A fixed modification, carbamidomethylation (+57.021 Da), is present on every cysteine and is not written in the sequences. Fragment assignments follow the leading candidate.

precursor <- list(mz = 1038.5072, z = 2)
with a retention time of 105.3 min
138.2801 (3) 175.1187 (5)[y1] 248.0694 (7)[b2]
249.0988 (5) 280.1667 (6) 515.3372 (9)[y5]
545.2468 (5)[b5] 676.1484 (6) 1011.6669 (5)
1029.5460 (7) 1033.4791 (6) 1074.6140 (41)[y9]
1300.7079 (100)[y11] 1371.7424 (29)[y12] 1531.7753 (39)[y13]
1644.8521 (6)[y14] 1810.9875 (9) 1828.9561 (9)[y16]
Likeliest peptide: CSPSLCAPEPYWLGAVLR (probable)
Mods: only the fixed ones
Error: +1.4 ppm
Share of listed intensity explained: 84%
Taxon: Toxoplasma gondii
Measured neutral mass: 2075.000 Da

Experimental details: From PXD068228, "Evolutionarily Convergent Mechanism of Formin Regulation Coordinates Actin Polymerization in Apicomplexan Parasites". Origin (species): Toxoplasma gondii ME49. Experimental condition: strain: ME49; extract: in-gel tryptic digest. The digesting enzyme was trypsin. Which instrument? Orbitrap Eclipse.